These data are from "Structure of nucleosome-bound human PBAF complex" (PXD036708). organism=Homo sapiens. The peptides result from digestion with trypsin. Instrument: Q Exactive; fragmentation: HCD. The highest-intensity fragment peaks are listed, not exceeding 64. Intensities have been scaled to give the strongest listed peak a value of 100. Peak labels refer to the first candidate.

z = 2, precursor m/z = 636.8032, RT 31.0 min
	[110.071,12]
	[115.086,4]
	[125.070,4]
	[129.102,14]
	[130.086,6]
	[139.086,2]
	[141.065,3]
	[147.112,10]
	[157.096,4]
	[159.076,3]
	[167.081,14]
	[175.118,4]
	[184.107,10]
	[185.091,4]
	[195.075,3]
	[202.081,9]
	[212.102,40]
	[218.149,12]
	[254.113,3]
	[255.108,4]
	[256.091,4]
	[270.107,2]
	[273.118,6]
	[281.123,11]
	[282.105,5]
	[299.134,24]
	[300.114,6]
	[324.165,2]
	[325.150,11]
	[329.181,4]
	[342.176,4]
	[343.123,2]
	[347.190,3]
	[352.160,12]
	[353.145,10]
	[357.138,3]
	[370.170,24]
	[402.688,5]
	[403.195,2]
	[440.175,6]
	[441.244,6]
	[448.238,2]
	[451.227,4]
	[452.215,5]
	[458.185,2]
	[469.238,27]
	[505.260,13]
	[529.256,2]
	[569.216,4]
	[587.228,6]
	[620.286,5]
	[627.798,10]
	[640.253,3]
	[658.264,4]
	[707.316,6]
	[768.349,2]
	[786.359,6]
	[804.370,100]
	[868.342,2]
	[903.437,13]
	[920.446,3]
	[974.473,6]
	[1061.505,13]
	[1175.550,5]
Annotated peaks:
129.102: y1-H2O
130.086: y1-NH3
141.065: internal SA-H2O
147.112: y1
157.096: internal PS-CO
159.076: internal SA
167.081: internal PS-H2O
184.107: a2
185.091: internal PS
195.075: b2-NH3
202.081: internal NS
212.102: b2
218.149: y2
255.108: internal NSA-H2O
273.118: internal NSA
281.123: b3-H2O
282.105: b3-NH3
299.134: b3
329.181: y3-H2O
342.176: a4
347.190: y3
352.160: b4-H2O
353.145: b4-NH3
357.138: internal PSDG
370.170: b4
402.688: y8 2+
441.244: a5
448.238: y4
451.227: b5-H2O
452.215: b5-NH3
458.185: internal PSDGT
469.238: b5
505.260: y5
587.228: internal PSDGTE
620.286: y6
627.798: prec-H2O 2+
707.316: y7
768.349: b8
786.359: y8-H2O
804.370: y8
903.437: y9
974.473: y10
1061.505: y11
1175.550: y12
First choice: PNSAVPSDGTEAK
Posterior probability: 0.99
Monoisotopic mass: 1271.5994 Da; Error: -5.9 ppm; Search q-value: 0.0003; From protein: B-cell CLL/lymphoma 7 protein family member A (BCL7A, Q4VC05); Position in protein: 119-131; Specificity: one end was not made by the enzyme